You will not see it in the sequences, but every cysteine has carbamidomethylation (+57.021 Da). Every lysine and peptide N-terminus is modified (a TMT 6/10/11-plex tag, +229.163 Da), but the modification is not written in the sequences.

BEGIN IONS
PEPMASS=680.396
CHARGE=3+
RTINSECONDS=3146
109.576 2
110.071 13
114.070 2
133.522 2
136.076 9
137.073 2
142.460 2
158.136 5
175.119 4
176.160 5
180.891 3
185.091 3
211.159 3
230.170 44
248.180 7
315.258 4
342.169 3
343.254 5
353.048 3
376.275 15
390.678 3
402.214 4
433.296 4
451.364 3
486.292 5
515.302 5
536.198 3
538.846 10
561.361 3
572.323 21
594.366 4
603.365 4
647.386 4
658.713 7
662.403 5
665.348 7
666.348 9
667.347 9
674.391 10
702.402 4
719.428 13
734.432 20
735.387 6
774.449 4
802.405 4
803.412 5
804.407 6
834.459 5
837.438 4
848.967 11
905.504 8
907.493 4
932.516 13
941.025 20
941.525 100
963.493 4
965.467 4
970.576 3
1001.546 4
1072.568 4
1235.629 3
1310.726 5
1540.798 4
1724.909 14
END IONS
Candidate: INDYVEKGTQGK
Estimated confidence: almost certain, 99%
PTMs: only the fixed ones; Molecular formula: C82[13C]12H154N19[15N]3O27; Matched intensity: 38%; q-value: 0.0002; From protein: Serpin domain-containing protein (SERPINA4, A0ABI7Y024); Residues: 248-259; Protein's organism: Felis catus; Precursor neutral mass: 2038.166 Da
Ion assignments: tag ion 230.170 | b3 572.323 | y9(2+) 734.432 | y1 376.275 | y5 719.428 | y11(2+) 848.967 | y6(2+) 538.846 | precursor-H2O(3+) 674.391 | imm Y 136.076 | b4 735.387 | b5 834.459 | b1 343.254 | y4 662.403 | y2 433.296 | y5-NH3 702.402 | y7-H2O(2+) 594.366 | y7(2+) 603.365 | a1 315.258 | b6 963.493 | y3 561.361
Likely also present: GDLLEGANAYHCEK (3+, m/z 679.02): b3 515.302 | y3 665.348 | y4 802.405 | y5 965.467

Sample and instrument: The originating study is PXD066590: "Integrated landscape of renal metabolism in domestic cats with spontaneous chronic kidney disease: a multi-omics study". The sample was taken from Felis catus. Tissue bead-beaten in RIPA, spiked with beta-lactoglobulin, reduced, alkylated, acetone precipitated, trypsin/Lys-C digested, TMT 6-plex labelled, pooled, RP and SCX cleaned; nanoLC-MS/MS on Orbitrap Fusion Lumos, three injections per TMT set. Recorded for this sample: material: kidney medulla. Digestion enzyme: trypsin. What were the spectra measured on? Orbitrap Fusion Lumos.